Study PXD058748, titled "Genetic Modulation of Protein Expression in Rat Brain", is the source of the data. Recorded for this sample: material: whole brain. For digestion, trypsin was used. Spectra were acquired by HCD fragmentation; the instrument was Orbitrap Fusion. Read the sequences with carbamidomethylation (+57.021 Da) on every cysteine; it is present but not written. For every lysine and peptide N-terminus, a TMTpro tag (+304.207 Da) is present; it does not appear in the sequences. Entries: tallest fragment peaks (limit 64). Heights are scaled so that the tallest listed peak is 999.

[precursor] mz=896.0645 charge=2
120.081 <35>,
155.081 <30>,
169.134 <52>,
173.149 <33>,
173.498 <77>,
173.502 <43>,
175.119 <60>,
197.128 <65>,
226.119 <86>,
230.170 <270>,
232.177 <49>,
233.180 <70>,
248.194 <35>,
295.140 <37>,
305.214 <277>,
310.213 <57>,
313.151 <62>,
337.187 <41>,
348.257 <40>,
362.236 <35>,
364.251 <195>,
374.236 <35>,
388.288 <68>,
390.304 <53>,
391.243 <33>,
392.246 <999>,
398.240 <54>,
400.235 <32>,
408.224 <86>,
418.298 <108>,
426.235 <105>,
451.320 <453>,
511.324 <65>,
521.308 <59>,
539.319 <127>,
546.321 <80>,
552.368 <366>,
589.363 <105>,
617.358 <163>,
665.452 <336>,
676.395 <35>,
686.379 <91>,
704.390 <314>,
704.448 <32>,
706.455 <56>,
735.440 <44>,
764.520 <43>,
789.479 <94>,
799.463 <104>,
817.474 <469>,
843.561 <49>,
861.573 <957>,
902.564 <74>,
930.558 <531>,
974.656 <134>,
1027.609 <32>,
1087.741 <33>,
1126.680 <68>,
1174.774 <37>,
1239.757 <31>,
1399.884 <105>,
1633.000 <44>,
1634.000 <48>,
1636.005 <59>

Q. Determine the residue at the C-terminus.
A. Lysine, K.

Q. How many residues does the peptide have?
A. 12 residues.

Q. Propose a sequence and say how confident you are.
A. SPGASLLPVLTK [99%]

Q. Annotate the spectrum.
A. 451.32 y(1) | 552.37 y(2) | 665.45 y(3) | 764.52 y(4) | 861.57 y(5) | 974.66 y(6) | 1087.74 y(7) | 1174.77 y(8) | 1399.88 y(11) | 392.25 b(1) | 546.32 b(3) | 617.36 b(4) | 704.39 b(5) | 817.47 b(6) | 930.56 b(7) | 1027.61 b(8) | 1126.68 b(9) | 1239.76 b(10) | 843.56 y(5)-H2O | 686.38 b(5)-H2O | 799.46 b(6)-H2O | 364.25 a(1) | 589.36 a(4) | 676.40 a(5) | 789.48 a(6) | 902.56 a(7) | 155.08 int. PG | 169.13 int. PV-CO | 197.13 int. PV | 226.12 int. PGA | 310.21 int. LPV | 313.15 int. PGAS | 426.24 int. PGASL | 539.32 int. PGASLL | 305.21 cleaved tag

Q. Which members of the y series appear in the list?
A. y1, y2, y3, y4, y5, y6, y7, y8 and y11.

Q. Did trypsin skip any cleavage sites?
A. It has none.